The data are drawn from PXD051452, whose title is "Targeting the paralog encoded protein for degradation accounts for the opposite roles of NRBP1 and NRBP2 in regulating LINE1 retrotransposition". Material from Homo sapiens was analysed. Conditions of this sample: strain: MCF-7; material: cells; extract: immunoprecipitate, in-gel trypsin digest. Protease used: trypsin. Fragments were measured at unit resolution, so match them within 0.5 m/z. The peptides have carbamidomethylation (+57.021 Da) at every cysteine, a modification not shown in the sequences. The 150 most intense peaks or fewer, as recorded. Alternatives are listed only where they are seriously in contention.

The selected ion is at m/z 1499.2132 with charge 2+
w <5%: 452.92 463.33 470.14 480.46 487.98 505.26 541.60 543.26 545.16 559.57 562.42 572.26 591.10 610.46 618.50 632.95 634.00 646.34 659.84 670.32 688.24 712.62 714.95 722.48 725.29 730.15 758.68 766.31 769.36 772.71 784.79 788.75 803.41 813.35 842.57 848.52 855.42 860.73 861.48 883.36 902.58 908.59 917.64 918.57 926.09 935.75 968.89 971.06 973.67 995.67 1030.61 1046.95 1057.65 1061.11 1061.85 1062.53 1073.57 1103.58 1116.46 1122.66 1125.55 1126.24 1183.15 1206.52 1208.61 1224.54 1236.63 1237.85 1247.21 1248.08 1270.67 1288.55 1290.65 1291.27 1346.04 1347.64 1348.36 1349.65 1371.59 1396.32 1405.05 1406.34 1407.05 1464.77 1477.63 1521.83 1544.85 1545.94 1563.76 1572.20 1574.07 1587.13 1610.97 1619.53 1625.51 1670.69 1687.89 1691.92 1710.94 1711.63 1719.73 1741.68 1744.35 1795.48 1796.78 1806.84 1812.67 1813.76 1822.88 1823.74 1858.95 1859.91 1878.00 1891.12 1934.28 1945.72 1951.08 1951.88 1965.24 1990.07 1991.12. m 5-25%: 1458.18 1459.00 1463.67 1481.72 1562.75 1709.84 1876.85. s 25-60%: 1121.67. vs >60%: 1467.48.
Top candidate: (+42.01)-M(+15.99)NNSGADEIGKLFVGGLDWSTTQETLR (prob. 99%)
Elemental formula: C128H201N35O46S; Calculated monoisotopic mass: 2996.4186 Da; Error: -2.2 ppm; Intensity explained: 35%; Bonds covered: 8 of 26; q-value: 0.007; Protein: DAZ-associated protein 1 (DAZAP1, Q96EP5); Position in protein: 1-27; Organism: Homo sapiens; Measured neutral mass: 2996.412 Da
Labelled peaks: y7 at 848.52, y9-H2O at 1103.58, y9 at 1121.67, y9 iso1 at 1122.66, y20++ at 1125.55, y10 at 1236.63, y13 at 1463.67, y13 iso1 at 1464.77, y14 at 1562.75, y14 iso1 at 1563.76, y15 at 1709.84, y15 iso1 at 1710.94, y16 at 1822.88, y16 iso1 at 1823.74, b18 at 1876.85, b18 iso1 at 1878.00